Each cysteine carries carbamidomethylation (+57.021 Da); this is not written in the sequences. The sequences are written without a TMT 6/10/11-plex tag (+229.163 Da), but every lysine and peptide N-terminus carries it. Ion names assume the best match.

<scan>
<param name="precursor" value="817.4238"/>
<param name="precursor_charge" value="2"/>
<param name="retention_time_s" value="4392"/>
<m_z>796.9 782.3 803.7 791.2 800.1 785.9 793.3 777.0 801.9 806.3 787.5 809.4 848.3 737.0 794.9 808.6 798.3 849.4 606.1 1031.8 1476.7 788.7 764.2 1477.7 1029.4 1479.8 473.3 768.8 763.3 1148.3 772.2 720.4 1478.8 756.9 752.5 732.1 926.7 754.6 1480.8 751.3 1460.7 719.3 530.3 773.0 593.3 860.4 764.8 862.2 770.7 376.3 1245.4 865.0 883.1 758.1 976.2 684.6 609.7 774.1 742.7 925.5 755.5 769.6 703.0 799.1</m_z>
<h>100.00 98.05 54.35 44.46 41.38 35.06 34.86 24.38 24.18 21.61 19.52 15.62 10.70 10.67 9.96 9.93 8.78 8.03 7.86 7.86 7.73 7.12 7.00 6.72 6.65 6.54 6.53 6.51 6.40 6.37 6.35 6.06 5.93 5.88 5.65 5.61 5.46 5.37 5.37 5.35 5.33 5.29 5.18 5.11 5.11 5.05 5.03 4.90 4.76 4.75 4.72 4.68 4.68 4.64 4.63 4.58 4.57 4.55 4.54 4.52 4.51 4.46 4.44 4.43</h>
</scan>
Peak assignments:
530.3 y4
719.3 b4
808.6 prec-H2O++
809.4 prec-NH3++
848.3 b5
Suggested sequence: CSELEQQLLER
Estimated confidence: strong, 90%
Alternatives: -
Mods: only the fixed ones
Elemental formula: C65[13C]4H117N18[15N]O24S
Calculated mass: 1632.8344 Da
Precursor error: -0.8 ppm
Protein: Rootletin (CROCC, Q5TZA2)
Residues whose order the peaks leave open: C1-L4, L8-R11

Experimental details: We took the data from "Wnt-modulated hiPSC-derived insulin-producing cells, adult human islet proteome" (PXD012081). Taxonomy: Homo sapiens. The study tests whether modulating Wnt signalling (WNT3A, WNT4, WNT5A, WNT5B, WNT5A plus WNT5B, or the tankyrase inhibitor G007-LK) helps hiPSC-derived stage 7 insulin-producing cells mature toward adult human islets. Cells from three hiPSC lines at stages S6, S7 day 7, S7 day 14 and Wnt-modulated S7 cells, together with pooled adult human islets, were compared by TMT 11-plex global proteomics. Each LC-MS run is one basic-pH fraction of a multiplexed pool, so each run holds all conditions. Experimental condition: run type: fraction series; material: hiPSC-derived pancreatic endocrine cells and adult pancreatic islets (mixed in TMT pool); extract: basic pH reversed-phase peptide fraction. The sample was digested using trypsin. Mass spectrometer Orbitrap Fusion, fragmentation CID. The fragment scans are low resolution (about ±0.5 m/z).